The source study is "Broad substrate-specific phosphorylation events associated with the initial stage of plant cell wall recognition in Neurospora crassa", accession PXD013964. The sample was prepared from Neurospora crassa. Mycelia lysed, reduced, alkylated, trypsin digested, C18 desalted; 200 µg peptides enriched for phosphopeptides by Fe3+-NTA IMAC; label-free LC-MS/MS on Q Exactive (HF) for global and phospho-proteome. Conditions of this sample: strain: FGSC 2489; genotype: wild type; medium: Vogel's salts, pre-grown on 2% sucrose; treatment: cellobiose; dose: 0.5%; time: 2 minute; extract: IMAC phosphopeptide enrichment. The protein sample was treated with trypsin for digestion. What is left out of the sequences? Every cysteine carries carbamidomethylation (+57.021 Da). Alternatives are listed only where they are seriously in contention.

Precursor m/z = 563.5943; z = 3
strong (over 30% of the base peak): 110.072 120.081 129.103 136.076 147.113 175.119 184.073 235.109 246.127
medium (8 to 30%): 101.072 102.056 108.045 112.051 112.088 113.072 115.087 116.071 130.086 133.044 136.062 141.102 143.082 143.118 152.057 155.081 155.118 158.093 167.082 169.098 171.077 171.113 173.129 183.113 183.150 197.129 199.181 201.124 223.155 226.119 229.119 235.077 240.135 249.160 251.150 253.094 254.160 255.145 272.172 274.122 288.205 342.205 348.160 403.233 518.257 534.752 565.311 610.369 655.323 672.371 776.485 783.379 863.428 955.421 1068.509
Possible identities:
1. M[Oxidation]SICILGDQHDIDR - 0.99
Error: -2.8 ppm | Intensity explained: 29% | Bond coverage: 9 of 13 | Precursor neutral mass: 1687.761 Da | Termini: one end was not made by the enzyme
Labelled peaks: 175.119: y1, 403.233: y3, 518.257: y4, 655.323: y5, 783.379: y6, 955.421: y8, 1068.509: y9, 534.752: y9^2, 235.077: b2, 348.160: b3, 158.093: y1-NH3, 171.077: b2-CH4SO, 101.072: imm. Q, 110.072: imm. H, 112.088: imm. R-NH3, 133.044: imm. C(cam)